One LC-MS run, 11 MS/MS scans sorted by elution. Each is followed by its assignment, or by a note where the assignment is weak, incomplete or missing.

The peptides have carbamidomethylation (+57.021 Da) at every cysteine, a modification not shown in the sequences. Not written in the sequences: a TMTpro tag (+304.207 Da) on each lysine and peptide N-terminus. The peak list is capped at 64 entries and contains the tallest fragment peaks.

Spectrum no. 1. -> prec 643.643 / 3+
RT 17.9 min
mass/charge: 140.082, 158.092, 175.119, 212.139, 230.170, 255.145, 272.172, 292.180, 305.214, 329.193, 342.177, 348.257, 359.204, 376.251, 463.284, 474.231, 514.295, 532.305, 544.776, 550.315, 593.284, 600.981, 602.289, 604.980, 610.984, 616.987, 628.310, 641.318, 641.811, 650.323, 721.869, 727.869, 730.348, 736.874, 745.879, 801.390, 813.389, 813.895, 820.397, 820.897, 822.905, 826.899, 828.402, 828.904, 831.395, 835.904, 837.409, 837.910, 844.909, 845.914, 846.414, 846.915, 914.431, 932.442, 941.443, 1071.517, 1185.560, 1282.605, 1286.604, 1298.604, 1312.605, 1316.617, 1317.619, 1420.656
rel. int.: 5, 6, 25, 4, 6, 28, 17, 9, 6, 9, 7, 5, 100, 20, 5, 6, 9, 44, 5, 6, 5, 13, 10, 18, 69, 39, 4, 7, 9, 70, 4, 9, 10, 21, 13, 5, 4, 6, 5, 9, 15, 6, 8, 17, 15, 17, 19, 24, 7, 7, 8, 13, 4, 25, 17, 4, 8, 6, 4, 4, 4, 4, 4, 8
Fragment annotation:
mz,ion
175.119,y1 +R
272.172,y2 +P
359.204,y3 +S
474.231,y4 +D
602.289,y5 +Q
730.348,y6 +Q
831.395,y7 +T
932.442,y8 +T
544.776,y9^2 +R
650.323,y11^2 +PN
376.251,b1 +A
463.284,b2 +S
158.092,y1-17
255.145,y2-17
342.177,y3-17
813.389,y7-18
914.431,y8-18
1071.517,y9-17
1185.560,y10-17
593.284,y10-17^2
1282.605,y11-17
641.318,y11-18^2
641.811,y11-17^2
532.305,b3-98
736.874,b11-98^2
348.257,a1
610.984,precursor-98^3
305.214,tag ion
Candidates, best first:
1) ASS(ph)PNRTTQQDSPR [99%]
Matched intensity: 60%

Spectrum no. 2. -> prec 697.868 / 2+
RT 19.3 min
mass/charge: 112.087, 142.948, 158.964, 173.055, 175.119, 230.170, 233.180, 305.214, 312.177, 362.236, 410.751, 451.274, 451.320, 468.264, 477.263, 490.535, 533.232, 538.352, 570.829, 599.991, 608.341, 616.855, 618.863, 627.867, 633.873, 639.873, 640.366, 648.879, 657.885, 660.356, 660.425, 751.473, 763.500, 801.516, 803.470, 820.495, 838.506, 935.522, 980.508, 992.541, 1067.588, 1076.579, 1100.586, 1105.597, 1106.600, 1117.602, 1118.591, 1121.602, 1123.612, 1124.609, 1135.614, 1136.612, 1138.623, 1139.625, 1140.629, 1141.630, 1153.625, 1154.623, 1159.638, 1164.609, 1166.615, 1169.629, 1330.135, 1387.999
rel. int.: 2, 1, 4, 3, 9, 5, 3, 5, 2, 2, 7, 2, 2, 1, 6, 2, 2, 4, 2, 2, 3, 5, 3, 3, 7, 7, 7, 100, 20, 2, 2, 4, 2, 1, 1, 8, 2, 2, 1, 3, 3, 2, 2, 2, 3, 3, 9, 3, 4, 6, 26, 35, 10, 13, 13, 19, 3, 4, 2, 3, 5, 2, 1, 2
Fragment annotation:
mz,ion
175.119,y1 +R
751.473,y4 +KGS
362.236,b1 +G
477.263,b2 +D
820.495,y5-98
410.751,y5-98^2
935.522,y6-98
468.264,y6-98^2
648.879,precursor-98^2
112.087,R-17 immonium
305.214,tag ion
Candidates, best first:
1) GDS(ph)KGSR [98%]
Matched intensity: 35% | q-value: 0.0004

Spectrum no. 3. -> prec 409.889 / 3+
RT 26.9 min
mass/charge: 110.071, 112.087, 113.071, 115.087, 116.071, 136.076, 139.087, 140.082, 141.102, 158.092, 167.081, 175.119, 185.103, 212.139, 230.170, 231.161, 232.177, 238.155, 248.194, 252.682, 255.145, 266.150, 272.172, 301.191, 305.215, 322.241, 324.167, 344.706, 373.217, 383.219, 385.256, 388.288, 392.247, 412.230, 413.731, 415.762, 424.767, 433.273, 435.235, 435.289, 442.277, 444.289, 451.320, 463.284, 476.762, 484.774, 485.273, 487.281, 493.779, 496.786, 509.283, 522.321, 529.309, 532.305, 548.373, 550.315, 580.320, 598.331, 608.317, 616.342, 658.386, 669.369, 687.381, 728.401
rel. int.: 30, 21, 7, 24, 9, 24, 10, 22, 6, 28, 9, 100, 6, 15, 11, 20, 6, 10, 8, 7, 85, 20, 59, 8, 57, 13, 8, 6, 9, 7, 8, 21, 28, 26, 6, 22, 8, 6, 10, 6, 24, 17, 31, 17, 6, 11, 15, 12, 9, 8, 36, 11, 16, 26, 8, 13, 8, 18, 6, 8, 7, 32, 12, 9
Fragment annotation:
mz,ion
175.119,y1 +R
272.172,y2 +P
385.256,y3 +L
442.277,y4 +G
529.309,y5 +S
231.161,b1^2 +R
158.092,y1-17
255.145,y2-17
598.331,y6-98
669.369,y7-98
301.191,b3-98^2
344.706,b4-98^2
373.217,b5-98^2
112.087,R-17 immonium
305.215,tag ion
Candidates, best first:
1) RAS(ph)SGLPR [98%]
Matched intensity: 43% | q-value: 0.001

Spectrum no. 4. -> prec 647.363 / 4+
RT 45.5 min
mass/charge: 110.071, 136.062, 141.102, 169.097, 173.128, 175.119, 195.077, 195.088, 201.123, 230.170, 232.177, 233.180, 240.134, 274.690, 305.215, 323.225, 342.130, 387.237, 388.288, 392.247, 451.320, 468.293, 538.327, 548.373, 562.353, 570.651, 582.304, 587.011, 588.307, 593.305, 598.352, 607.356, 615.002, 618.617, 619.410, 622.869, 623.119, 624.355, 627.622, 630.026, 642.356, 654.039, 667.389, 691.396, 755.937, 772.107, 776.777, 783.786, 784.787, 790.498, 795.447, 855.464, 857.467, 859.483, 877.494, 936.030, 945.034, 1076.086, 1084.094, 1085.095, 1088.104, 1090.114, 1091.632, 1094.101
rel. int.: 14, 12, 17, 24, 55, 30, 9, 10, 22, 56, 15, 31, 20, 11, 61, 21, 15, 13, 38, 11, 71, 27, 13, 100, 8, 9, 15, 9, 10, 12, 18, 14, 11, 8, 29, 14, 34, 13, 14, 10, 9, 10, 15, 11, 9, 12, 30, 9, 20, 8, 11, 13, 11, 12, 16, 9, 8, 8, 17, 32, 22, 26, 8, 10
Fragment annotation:
mz,ion
451.320,y1 +K
548.373,y2 +P
274.690,y2^2
619.410,y3 +A
877.494,y5 +EE
588.307,y10^3
392.247,b1 +S
570.651,b7^3
859.483,y5-18
622.869,precursor-98^4
305.215,tag ion
623.119,precursor-98^4+i
Candidates, best first:
1) SKGKNS(ph)DEEAPK [90%]
2) S(ph)KGKNSDEEAPK [5%]
Matched intensity: 30%

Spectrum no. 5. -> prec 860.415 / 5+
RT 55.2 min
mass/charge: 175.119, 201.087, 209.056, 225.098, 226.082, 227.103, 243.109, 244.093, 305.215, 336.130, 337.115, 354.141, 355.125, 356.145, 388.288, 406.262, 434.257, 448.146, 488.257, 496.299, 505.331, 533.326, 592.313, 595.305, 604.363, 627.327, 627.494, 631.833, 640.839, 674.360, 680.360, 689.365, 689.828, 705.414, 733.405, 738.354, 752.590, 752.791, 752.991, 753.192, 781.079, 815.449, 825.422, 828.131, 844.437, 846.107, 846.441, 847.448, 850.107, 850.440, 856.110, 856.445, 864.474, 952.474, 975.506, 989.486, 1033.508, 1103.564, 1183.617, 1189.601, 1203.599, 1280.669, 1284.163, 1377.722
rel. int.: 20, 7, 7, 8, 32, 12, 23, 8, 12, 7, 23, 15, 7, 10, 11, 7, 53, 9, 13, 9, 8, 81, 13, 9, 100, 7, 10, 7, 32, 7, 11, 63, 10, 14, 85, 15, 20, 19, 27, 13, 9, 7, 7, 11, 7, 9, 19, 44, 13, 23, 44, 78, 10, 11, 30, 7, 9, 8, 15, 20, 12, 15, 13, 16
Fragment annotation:
mz,ion
175.119,y1 +R
689.828,y12^2
738.354,y13^2 +P
434.257,b1 +E
533.326,b2 +V
604.363,b3 +A
733.405,b4 +E
847.448,b5 +N
975.506,b6 +Q
1103.564,b7 +Q
815.449,y7-98
1183.617,y11-98
592.313,y11-98^2
1280.669,y12-98
640.839,y12-98^2
1377.722,y13-98
689.365,y13-98^2
825.422,y16-98^2
406.262,a1
505.331,a2
705.414,a4
201.087,AE internal
226.082,EN-18 internal
227.103,PE internal
243.109,NQ internal
244.093,EN internal
356.145,PEE internal
305.215,tag ion
Candidates, best first:
1) EVAENQQNQSSDPEEEKGSQPPPAAESQS(ph)SLRR [30%]
2) EVAENQQNQSSDPEEEKGSQPPPAAESQSS(ph)LRR [30%]
3) EVAENQQNQSSDPEEEKGSQPPPAAES(ph)QSSLRR [25%]

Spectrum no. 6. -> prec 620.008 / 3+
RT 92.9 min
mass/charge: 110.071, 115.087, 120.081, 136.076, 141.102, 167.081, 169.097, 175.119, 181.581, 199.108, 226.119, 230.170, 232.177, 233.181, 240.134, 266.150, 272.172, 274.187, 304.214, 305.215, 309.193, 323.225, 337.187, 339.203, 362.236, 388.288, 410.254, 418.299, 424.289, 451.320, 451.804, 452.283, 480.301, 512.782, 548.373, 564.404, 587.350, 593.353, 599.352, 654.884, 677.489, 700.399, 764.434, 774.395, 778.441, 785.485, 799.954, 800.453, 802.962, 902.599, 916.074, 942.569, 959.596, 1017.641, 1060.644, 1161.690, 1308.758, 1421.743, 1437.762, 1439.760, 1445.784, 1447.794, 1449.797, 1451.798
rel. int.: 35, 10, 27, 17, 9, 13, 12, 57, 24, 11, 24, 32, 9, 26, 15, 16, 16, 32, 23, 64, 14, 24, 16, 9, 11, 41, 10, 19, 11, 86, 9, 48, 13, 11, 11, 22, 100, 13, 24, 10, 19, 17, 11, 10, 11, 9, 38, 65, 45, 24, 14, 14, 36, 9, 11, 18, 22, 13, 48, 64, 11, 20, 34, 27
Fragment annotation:
mz,ion
175.119,y1 +R
274.187,y2 +V
452.283,b1 +F
599.352,b2 +F
700.399,b3 +T
959.596,y6-98
480.301,y6-98^2
1060.644,y7-98
1161.690,y8-98
1308.758,y9-98
654.884,y9-98^2
424.289,a1
587.350,precursor-98^3
120.081,F immonium
305.215,tag ion
Candidates, best first:
1) FFTTPSKS(ph)VR [70%]
2) FFTTPS(ph)KSVR [30%]

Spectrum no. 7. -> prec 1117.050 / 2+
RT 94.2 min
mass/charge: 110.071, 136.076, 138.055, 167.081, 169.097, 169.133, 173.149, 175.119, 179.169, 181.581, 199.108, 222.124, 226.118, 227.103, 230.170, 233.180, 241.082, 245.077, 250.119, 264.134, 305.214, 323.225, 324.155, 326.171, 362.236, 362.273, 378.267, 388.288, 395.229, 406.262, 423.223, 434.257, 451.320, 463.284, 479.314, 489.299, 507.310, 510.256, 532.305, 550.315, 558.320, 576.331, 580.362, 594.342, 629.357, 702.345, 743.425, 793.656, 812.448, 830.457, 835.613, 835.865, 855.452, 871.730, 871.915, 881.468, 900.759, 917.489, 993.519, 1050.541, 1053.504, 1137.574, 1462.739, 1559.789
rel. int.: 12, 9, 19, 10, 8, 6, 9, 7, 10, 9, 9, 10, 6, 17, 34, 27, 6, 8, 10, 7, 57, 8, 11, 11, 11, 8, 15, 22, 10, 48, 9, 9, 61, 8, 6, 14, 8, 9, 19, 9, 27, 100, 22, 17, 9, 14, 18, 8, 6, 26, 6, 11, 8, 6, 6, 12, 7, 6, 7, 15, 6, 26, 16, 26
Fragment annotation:
mz,ion
451.320,y1 +K
580.362,y2 +E
743.425,y3 +Y
830.457,y4 +S
993.519,y5 +Y
1050.541,y6 +G
1137.574,y7 +S
1462.739,y10 +PEV
1559.789,y11 +P
406.262,b1 +T
507.310,b2 +T
812.448,y4-18
489.299,b2-18
576.331,b3-98
378.267,a1
479.314,a2
199.108,PE-28 internal
227.103,PE internal
324.155,PPE internal
326.171,PEV internal
423.223,PPEV internal
510.256,PPEVS internal
136.076,Y immonium
305.214,tag ion
Candidates, best first:
1) TTS(ph)PPEVSGYSYEK [95%]
Matched intensity: 55% | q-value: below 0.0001

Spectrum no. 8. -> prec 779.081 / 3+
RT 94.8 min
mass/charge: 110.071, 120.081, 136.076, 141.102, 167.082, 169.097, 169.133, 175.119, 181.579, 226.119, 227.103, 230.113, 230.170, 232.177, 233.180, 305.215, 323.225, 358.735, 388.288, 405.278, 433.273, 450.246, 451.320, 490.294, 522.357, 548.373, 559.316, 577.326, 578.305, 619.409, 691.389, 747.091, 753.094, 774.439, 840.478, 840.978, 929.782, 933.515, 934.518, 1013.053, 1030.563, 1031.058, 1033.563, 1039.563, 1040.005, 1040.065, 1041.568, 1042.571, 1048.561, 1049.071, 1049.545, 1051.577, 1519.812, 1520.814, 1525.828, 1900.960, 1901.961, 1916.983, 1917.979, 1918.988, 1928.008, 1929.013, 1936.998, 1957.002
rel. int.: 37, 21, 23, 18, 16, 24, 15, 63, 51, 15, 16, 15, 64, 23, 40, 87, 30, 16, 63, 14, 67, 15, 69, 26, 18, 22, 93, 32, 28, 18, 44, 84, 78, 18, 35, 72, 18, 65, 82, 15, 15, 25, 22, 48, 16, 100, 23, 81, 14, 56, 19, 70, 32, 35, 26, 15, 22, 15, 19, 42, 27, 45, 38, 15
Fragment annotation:
mz,ion
175.119,y1 +R
450.246,y3 +FQ
578.305,y4 +Q
691.389,y5 +I
933.515,y7 +IE
433.273,b1 +Q
490.294,b2 +G
559.316,b3-98
405.278,a1
120.081,F immonium
305.215,tag ion
Candidates, best first:
1) QGS(ph)PTKDIEIQFQR [60%]
2) QGSPT(ph)KDIEIQFQR [40%]

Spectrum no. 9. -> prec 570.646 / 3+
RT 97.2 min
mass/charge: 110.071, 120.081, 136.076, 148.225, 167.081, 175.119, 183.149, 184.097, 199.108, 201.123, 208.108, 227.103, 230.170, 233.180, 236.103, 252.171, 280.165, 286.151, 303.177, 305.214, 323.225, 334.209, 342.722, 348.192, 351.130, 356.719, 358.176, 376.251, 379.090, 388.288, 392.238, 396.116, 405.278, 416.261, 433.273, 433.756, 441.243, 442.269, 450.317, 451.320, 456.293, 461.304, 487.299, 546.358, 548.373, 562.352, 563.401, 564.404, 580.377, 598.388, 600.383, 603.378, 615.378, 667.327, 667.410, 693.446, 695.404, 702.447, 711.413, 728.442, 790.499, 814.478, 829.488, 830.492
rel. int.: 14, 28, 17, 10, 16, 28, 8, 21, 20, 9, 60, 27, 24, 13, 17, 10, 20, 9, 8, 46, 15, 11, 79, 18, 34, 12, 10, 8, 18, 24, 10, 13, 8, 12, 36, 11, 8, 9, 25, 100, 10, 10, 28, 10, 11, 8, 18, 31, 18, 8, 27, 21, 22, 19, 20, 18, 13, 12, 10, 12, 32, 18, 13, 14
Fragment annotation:
mz,ion
175.119,y1 +R
303.177,y2 +Q
416.261,y3 +I
487.299,y4 +A
600.383,y5 +L
728.442,y6 +Q
829.488,y7 +T
433.273,b1 +Q
546.358,b2 +L
286.151,y2-17
711.413,y6-17
615.378,b3-98
405.278,a1
305.214,tag ion
Candidates, best first:
1) QLS(ph)PATQLAIQR [99%]
Matched intensity: 21% | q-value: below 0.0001

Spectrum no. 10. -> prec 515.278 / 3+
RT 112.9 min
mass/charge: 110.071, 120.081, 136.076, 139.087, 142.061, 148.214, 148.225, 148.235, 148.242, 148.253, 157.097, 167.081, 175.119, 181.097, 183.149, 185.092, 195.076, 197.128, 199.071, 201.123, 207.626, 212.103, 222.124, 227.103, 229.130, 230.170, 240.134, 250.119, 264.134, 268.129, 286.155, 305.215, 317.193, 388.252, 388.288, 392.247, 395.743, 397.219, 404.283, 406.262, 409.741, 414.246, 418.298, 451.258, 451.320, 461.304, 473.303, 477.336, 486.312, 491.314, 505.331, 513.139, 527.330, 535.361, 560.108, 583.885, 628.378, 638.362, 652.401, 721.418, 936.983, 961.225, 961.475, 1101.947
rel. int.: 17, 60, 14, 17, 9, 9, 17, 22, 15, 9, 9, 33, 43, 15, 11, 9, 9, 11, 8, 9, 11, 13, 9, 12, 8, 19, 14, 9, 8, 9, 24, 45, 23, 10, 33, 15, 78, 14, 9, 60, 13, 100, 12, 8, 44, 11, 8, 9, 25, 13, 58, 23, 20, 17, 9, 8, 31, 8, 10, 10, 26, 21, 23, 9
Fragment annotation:
mz,ion
175.119,y1 +R
317.193,y3 +AA
414.246,y4 +P
207.626,y4^2
527.330,y5 +L
628.378,y6 +T
406.262,b1 +T
505.331,b2 +V
652.401,b3 +F
229.130,y2-17
397.219,y4-17
721.418,b4-98
477.336,a2
240.134,PAA internal
120.081,F immonium
305.215,tag ion
Candidates, best first:
1) TVFS(ph)PTLPAAR [99%]
Matched intensity: 40% | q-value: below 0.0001

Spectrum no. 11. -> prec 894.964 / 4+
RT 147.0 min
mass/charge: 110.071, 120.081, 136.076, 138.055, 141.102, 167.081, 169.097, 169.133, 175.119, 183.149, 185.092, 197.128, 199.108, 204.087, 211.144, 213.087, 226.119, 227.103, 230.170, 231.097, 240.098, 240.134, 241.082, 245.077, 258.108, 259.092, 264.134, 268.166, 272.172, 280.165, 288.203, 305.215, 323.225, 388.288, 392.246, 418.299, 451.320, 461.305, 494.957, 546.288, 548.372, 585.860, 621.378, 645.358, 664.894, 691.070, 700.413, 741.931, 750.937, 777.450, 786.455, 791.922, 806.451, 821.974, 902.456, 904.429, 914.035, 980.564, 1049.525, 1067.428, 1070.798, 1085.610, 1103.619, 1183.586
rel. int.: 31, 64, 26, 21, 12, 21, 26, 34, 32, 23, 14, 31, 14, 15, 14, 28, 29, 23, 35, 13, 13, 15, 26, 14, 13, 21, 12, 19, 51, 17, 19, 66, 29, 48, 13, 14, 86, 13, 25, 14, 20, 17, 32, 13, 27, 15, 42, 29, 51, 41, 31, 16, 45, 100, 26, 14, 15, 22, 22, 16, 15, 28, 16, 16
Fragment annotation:
mz,ion
175.119,y1 +R
272.172,y2 +P
904.429,y8
585.860,b5^2
621.378,b6^2 +A
664.894,b7^2 +S
700.413,b8^2 +A
750.937,b9^2 +T
786.455,b10^2 +A
821.974,b11^2 +A
914.035,b13^2 +LA
806.451,y8-98
1183.586,y11-98
741.931,b9-18^2
777.450,b10-18^2
268.166,APV internal
120.081,F immonium
305.215,tag ion
Candidates, best first:
1) KTQFGASATAALAPVASDPLS(ph)PPLSAS(ph)PR [60%]
2) KTQFGASATAALAPVASDPLS(ph)PPLS(ph)ASPR [15%]
3) KTQFGASATAALAPVAS(ph)DPLSPPLSAS(ph)PR [10%]

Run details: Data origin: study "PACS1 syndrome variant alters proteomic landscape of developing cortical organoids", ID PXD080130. The sample was sourced from Homo sapiens. Experimental condition: material: cortical organoids. Protease used: trypsin. Instrument: Orbitrap Fusion Lumos, HCD.